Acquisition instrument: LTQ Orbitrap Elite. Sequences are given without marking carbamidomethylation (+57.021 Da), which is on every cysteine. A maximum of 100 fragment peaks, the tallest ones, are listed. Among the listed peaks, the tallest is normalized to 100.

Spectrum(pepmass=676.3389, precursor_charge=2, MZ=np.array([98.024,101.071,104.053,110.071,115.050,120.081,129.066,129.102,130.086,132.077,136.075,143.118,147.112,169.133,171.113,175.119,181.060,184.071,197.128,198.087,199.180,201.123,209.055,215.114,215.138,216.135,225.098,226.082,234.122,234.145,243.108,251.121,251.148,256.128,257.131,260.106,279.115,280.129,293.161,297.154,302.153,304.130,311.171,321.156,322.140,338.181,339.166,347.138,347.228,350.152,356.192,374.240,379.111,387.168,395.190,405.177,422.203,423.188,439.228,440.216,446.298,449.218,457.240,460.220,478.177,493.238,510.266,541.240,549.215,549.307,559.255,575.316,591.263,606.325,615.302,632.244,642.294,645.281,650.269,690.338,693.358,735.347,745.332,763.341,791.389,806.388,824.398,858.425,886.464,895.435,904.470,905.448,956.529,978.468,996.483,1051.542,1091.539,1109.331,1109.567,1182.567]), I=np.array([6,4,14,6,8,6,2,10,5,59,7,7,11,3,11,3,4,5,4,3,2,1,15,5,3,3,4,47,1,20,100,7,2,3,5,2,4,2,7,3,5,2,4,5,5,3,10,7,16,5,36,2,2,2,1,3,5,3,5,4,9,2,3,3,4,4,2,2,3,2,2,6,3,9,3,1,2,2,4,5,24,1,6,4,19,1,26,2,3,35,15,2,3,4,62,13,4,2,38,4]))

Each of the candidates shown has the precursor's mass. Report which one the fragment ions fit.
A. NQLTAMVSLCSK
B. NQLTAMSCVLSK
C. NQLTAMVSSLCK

B

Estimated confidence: near certain, 99%
Fragment annotation: [(147.112, "y1"), (234.145, "y2"), (347.228, "y3"), (446.298, "y4"), (606.325, "y5"), (693.358, "y6"), (824.398, "y7"), (895.435, "y8"), (996.483, "y9"), (1109.567, "y10"), (243.108, "b2"), (356.192, "b3"), (457.240, "b4"), (129.102, "y1-H2O"), (130.086, "y1-NH3"), (216.135, "y2-H2O"), (806.388, "y7-H2O"), (978.468, "y9-H2O"), (225.098, "b2-H2O"), (226.082, "b2-NH3"), (338.181, "b3-H2O"), (339.166, "b3-NH3"), (439.228, "b4-H2O"), (440.216, "b4-NH3"), (510.266, "b5-H2O"), (642.294, "b6-NH3"), (215.114, "a2"), (197.128, "internal LT-H2O"), (201.123, "internal LS"), (215.138, "internal LT"), (260.106, "internal CV"), (304.130, "internal TAM"), (347.138, "internal SCV"), (379.111, "internal MSC"), (460.220, "internal SCVL"), (478.177, "internal MSCV"), (101.071, "Q immonium"), (104.053, "M immonium")]